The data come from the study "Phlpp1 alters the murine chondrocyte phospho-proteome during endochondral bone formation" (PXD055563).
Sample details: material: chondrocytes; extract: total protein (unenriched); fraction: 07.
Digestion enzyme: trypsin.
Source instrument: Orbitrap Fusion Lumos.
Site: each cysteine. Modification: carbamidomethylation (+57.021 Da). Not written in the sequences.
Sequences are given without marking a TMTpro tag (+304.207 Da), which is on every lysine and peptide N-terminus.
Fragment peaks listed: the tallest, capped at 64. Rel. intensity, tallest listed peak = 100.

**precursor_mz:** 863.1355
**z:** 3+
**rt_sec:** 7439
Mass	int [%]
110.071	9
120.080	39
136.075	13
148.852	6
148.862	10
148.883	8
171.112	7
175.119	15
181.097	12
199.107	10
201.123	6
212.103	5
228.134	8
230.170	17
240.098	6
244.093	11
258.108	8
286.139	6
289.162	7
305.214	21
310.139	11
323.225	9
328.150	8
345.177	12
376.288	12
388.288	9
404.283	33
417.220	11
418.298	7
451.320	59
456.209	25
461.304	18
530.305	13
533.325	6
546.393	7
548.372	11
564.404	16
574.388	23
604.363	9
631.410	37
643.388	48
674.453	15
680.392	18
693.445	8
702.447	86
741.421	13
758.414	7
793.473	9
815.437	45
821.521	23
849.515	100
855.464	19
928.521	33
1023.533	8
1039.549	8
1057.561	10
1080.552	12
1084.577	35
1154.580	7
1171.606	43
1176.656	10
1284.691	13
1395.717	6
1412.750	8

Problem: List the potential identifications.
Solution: DIFLDDGVDEQVLMELK
Probability: 99%

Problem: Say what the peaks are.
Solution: y1 at 451.32 | y2 at 564.40 | y3 at 693.45 | y16(2+) at 1084.58 | b2 at 533.33 | b3 at 680.39 | b4 at 793.47 | b6 at 1023.53 | b7 at 1080.55 | y2-H2O at 546.39 | F immonium at 120.08 | whole tag at 305.21

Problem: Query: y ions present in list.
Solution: y1, y2, y3 and y16.

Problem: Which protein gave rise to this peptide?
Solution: Transcription initiation factor IIA subunit 1 (Gtf2a1, Q99PM3), residues 27 to 43.